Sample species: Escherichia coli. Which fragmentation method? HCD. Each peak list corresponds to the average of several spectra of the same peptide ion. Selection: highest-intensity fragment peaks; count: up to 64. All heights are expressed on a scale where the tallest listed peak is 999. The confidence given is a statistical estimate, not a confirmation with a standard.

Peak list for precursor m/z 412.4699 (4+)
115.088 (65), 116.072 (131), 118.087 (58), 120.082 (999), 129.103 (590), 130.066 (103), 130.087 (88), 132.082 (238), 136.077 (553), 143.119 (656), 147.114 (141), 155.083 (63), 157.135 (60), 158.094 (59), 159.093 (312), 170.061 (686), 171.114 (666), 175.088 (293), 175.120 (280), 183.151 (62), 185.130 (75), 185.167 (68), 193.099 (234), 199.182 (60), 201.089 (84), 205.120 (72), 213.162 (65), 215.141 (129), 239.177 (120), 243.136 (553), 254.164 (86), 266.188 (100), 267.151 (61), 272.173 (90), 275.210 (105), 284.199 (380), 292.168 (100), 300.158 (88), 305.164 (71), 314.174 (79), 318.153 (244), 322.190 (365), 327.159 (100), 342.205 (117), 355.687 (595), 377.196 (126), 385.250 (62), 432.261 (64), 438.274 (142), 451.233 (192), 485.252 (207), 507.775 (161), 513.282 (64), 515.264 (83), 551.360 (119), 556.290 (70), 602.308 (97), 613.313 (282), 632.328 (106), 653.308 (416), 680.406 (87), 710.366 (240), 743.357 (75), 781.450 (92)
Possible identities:
#1 WEQKFFTELYKK (prob. 0.99)
Bond coverage: 6 of 11
Protein's organism: Escherichia coli
Residues the ladder does not order: W1-F6
Peak identities:
y1 +K	147.114
y2 +K	275.210
y3 +Y	438.274
y4 +L	551.360
y5 +E	680.406
y6 +T	781.450
y1-H2O	129.103
y1-NH3	130.087
imm. F	120.082
imm. Y	136.077
imm. W	159.093